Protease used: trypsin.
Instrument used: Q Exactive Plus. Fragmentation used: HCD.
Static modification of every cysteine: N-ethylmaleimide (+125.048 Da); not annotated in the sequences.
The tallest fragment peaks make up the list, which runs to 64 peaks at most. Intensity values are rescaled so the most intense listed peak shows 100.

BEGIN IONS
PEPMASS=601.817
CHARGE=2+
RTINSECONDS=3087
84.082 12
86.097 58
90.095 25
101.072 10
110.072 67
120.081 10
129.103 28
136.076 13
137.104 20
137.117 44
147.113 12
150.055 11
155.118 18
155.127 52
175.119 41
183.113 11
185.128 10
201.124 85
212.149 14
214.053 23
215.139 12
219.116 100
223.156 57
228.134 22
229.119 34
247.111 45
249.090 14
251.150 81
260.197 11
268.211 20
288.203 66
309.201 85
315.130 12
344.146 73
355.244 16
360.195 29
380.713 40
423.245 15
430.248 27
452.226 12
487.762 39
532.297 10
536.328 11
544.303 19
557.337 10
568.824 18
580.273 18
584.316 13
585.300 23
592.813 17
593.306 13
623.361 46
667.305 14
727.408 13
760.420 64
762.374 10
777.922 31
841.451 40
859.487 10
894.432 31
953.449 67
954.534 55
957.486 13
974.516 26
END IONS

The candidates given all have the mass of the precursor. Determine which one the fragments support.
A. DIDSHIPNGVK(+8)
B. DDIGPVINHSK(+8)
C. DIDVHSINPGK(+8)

It's C: DIDVHSINPGK(+8). b and y ions matched to peaks: 8 for A, 5 for B and 18 for C.

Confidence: high
Explained peaks: y1 at 155.13; y2 at 212.15; y3 at 309.20; y4 at 423.25; y5 at 536.33; y6 at 623.36; y7 at 760.42; y7++ at 380.71; y8 at 859.49; y8++ at 430.25; y9 at 974.52; y9++ at 487.76; y10++ at 544.30; b2 at 229.12; b3 at 344.15; b5 at 580.27; b6 at 667.31; b8 at 894.43; y1-H2O at 137.12; y9-NH3 at 957.49; b7-H2O at 762.37; a2 at 201.12; prec-H2O++ at 592.81; prec-NH3++ at 593.31; int(IN) at 228.13; int(HSIN) at 452.23; imm. L/I at 86.10; imm. H at 110.07